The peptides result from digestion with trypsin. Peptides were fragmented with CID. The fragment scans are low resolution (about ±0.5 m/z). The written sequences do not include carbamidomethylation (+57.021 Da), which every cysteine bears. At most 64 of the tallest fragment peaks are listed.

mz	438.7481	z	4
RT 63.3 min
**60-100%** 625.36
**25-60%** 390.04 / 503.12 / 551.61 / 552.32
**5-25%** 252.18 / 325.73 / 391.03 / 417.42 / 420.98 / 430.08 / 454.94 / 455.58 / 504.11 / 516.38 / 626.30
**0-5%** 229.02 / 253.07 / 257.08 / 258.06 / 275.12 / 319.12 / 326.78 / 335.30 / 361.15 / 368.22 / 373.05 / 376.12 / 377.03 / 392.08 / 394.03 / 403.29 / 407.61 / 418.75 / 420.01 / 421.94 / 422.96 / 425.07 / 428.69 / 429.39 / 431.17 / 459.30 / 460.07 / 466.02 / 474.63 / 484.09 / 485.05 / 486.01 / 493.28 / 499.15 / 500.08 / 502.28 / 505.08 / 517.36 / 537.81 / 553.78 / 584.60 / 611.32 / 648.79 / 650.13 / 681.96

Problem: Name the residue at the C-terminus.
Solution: Lysine, K.

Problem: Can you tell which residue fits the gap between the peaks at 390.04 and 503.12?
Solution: With a residue mass of 113.08, leucine or isoleucine (L/I) matches the gap of 113.08.

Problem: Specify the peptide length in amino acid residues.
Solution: A total of 15 residues.

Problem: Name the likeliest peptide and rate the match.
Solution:
- LKDVPDHLLAFLDQK, 0.99

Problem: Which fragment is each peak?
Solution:
252.18 y4^2
258.06 y2-NH3
275.12 y2
325.73 y5^2 or b6-H2O^2
390.04 y3
391.03 y3 M+1
454.94 b12^3
503.12 y4
504.11 y4 M+1
516.38 b9^2
551.61 b10^2
625.36 b11^2
681.96 b12^2

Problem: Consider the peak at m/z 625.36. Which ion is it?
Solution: The signal at m/z 625.36 is annotated b11^2: the first 11 residues (LKDVPDHLLAF), charge 2+.